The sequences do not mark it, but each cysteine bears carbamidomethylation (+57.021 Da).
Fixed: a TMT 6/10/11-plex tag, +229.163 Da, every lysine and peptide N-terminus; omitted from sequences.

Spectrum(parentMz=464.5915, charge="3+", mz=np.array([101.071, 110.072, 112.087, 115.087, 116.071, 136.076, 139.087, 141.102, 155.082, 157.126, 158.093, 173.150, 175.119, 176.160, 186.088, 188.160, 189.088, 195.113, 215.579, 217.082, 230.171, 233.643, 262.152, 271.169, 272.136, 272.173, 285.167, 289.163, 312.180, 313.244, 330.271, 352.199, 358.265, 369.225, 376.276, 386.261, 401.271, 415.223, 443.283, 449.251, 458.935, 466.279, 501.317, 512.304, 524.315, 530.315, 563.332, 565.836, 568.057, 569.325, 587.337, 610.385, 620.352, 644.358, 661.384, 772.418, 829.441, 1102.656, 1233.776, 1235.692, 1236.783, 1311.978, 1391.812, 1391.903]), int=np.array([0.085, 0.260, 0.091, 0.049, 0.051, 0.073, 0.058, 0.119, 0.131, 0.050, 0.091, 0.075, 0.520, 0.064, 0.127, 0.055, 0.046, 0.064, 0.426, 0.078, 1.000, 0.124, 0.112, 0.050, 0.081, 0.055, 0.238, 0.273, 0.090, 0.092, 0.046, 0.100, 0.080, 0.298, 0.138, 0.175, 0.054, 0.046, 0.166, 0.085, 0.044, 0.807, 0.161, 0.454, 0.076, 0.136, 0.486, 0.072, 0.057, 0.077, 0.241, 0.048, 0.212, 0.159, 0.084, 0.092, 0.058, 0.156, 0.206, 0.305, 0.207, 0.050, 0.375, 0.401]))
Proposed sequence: GVGSGGQGPPPPR
Certainty: 99%
Formula: C57[13C]4H99N18[15N]O18 | Monoisotopic mass: 1390.7520 Da | Precursor error: +0.5 ppm | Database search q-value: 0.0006 | Protein match: Protein PRRC2A (PRRC2A, P48634) | Position in protein: 905-917 | Species: Homo sapiens
Peak annotations: tag ion at 230.171, y4 at 466.279, y1 at 175.119, y5 at 563.332, b4-H2O at 512.304, y3 at 369.225, b5 at 587.337, y6 at 620.352, b2 at 386.261, b3 at 443.283, b6 at 644.358, b4 at 530.315, int. GP at 155.082, int. GQ at 186.088, y4 2+ at 233.643, y3-NH3 at 352.199, b7 at 772.418, y1-NH3 at 158.093, imm. R-NH3 at 112.087, imm. Q at 101.071, y4-NH3 at 449.251, a2 at 358.265, b5-H2O at 569.325, int. PP at 195.113, b8 at 829.441, y2 at 272.173

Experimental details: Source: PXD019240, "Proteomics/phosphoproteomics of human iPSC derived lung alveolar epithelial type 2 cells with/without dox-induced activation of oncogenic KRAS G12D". The sample under study is from Homo sapiens. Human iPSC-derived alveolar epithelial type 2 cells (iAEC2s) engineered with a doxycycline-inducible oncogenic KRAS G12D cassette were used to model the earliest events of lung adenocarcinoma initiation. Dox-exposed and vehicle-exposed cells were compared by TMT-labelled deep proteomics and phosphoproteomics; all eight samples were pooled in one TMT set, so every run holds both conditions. Digestion of the proteins employed trypsin. Instrument: Q Exactive HF-X. Fragment peaks have been charge-reduced to 1+ wherever their charge could be determined.